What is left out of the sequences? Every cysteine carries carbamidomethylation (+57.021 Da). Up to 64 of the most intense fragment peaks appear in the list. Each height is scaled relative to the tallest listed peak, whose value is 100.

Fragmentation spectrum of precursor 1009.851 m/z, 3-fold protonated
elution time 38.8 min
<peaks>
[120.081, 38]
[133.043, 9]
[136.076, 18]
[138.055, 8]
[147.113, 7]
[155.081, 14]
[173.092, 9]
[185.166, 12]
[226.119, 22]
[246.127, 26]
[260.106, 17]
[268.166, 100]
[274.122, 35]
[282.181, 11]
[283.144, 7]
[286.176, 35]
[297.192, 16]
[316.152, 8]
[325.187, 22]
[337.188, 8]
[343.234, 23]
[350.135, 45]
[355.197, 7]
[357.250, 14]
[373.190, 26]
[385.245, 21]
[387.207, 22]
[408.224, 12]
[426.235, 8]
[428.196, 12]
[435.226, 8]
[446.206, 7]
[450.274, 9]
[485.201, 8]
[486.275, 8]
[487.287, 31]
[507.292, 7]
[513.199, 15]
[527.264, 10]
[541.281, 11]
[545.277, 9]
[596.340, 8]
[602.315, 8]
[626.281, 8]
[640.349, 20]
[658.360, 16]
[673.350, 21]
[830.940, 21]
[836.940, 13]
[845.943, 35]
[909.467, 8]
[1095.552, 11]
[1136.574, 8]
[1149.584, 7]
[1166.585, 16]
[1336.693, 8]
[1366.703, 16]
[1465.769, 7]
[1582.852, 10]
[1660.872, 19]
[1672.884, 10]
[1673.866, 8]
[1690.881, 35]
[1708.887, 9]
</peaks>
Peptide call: ATLVCLISDFYPGAVTVAWK[Hex]ADGSPVK
Confidence in the match: long shot, 35%
Alternatives: none
Annotated peaks: {"120.081": "immonium F", "133.043": "immonium C(cam)", "136.076": "immonium Y", "147.113": "y_1", "155.081": "b_2-H2O", "173.092": "b_2", "226.119": "internal PGA", "246.127": "internal CL-CO", "260.106": "internal VC", "268.166": "b_3-H2O", "274.122": "internal CL", "286.176": "b_3", "316.152": "internal ISD", "325.187": "internal PGAV", "343.234": "y_3", "350.135": "internal SDF", "357.250": "a_4", "373.190": "internal LVC", "385.245": "b_4", "387.207": "internal CLI", "426.235": "internal PGAVT", "486.275": "internal LVCL", "487.287": "y_5", "513.199": "internal SDFY", "527.264": "b_5-H2O", "545.277": "b_5", "602.315": "y_6", "640.349": "b_6-H2O", "658.360": "b_6", "673.350": "y_7", "1149.584": "y_9"}

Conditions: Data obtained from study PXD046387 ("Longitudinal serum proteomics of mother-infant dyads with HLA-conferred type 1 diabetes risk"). organism=Homo sapiens. Sample details: material: serum; clinical group: HLA-conferred type 1 diabetes risk; time: time of delivery. Proteins were digested with trypsin. Acquisition details: instrument Q Exactive HF, fragmentation HCD.